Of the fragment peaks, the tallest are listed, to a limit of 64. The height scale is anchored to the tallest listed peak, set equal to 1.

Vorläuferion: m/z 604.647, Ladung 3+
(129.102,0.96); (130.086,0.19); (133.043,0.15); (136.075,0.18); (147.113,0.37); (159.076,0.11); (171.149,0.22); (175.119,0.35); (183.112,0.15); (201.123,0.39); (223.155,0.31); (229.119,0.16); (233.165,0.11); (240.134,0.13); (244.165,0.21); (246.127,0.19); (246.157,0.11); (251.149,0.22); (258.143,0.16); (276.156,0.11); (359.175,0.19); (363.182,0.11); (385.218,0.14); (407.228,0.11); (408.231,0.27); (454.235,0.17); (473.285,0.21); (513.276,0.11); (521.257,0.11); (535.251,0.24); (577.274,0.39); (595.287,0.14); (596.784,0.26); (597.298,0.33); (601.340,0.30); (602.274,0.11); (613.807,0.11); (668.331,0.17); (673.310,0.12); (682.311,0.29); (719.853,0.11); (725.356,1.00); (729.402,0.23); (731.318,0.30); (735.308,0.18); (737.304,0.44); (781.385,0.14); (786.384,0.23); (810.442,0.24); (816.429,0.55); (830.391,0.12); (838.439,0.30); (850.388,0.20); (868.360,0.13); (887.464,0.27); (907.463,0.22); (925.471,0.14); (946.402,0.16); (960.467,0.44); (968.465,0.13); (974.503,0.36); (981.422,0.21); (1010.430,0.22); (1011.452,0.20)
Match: RVEPDAGLSASQQNLAR, 90%
PTMs: none | Matched intensity: 36% | Cleavages seen: 12 of 16 | Order not shown by the fragments: R1-E3, P4-D5, N14-L15
Assignments: y1+ (175.119), y2+ (246.157), y4+ (473.285), y5+ (601.340), y6+ (729.402), y7+ (816.429), y8+ (887.464), y9+ (974.503), b3+ (385.218), b5+ (597.298), b6+ (668.331), b7+ (725.356), b7++ (363.182), b8+ (838.439), b9+ (925.471), b9-H2O+ (907.463), b9-H2O++ (454.235), a8+ (810.442), internal GLS-H2O (240.134), internal GLS (258.143)

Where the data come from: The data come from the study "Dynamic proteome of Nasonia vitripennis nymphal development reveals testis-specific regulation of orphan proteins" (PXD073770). Sample: Nasonia vitripennis. Protease: trypsin. Spectra were acquired on Q Exactive HF.